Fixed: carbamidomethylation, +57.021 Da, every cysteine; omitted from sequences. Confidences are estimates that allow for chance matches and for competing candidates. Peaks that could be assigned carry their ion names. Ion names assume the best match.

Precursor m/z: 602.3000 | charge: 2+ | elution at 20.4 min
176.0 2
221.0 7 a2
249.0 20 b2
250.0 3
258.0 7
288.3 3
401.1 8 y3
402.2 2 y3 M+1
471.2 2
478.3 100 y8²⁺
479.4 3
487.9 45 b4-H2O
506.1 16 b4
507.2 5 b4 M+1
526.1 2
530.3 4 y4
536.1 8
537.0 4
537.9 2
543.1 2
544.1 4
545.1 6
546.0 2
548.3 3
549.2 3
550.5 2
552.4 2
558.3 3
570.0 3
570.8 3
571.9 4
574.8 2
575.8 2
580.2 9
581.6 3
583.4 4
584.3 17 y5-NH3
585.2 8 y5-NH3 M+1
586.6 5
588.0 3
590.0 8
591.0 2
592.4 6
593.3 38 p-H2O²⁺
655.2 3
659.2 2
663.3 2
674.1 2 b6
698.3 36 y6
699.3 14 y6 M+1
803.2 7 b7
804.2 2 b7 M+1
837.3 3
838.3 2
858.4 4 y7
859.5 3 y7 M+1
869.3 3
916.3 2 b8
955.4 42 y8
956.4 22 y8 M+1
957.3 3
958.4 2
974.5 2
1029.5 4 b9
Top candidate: (pyro)-QHPCPAELLR, probability 99%
Modifications: cyclisation to pyroglutamate on the N-terminus
Chemical formula: C52H82N16O15S
Calculated mass: 1202.5866 Da
Precursor mass error: -1.0 ppm
Matched intensity: 74%
Bond coverage: 7 of 9
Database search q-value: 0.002
Organism: Vibrio cholerae
Precursor neutral mass: 1202.585 Da

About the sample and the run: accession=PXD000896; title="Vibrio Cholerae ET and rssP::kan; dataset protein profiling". Source organism: Vibrio cholerae. Experimental condition: strain: N16961 (El Tor O1); material: culture supernatant; genotype: rssP::kan (rhombosortase VC1981 insertion mutant); medium: LB broth; fraction: gel segment 10. Digestion: trypsin. MS/MS acquired on LTQ Orbitrap Velos. Fragment m/z values are accurate only to about 0.5.